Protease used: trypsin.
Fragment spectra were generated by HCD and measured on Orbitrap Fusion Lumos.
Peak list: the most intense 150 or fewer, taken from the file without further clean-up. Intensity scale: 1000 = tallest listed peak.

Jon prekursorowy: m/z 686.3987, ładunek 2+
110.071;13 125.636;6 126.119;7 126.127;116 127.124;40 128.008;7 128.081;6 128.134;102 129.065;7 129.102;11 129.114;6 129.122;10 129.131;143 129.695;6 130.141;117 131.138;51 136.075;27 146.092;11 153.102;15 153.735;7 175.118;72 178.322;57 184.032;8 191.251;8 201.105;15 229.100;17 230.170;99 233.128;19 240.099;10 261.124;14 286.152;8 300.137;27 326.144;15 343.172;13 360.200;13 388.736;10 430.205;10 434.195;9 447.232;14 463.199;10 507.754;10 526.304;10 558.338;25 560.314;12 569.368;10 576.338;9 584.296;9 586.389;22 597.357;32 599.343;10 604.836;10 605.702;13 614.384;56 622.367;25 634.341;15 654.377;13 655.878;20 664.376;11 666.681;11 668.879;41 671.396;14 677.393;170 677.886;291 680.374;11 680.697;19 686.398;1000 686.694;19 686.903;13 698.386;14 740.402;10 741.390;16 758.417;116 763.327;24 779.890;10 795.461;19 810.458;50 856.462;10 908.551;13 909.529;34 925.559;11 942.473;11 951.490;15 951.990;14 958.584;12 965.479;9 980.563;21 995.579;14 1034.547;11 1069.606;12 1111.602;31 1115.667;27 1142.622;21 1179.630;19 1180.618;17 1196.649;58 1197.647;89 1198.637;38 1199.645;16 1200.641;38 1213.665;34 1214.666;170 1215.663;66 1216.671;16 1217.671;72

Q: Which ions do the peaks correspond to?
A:
m/z 175.118: y(1) +R
m/z 360.200: y(3) +GQ
m/z 447.232: y(4) +S
m/z 560.314: y(5) +L
m/z 758.417: y(7) +PT
m/z 1115.667: y(8) +K[TMT6plex]
m/z 558.338: y(8) 2+
m/z 622.367: y(9) 2+ +Q
m/z 614.384: b(3) +QQK[TMT6plex]
m/z 925.559: b(6) +PTL
m/z 1069.606: b(8) +SG
m/z 599.343: b(9) 2+ +Q
m/z 286.152: y(2)-NH3
m/z 343.172: y(3)-NH3
m/z 430.205: y(4)-NH3
m/z 740.402: y(7)-H2O
m/z 741.390: y(7)-NH3
m/z 240.099: b(2)-NH3
m/z 597.357: b(3)-NH3
m/z 795.461: b(5)-NH3
m/z 908.551: b(6)-NH3
m/z 995.579: b(7)-NH3
m/z 526.304: b(8)-H2O 2+
m/z 586.389: a(3)
m/z 677.393: precursor-H2O 2+
m/z 677.886: precursor-NH3 2+
m/z 686.398: precursor 2+
m/z 129.114: Imm-R
m/z 230.170: whole tag
m/z 126.119: reporter ion
m/z 126.127: reporter ion
m/z 127.124: reporter ion
m/z 128.134: reporter ion
m/z 129.131: reporter ion
m/z 130.141: reporter ion
m/z 131.138: reporter ion
m/z 686.903: precursor 2+ iso1

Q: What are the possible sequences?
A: QQK[TMT6plex]PTLSGQR
How sure: confident
Other contenders: none close

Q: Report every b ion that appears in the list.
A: b3, b6, b8 and b9.

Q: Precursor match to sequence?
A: We calculate m/z 686.3989, so the error is -0.3 ppm.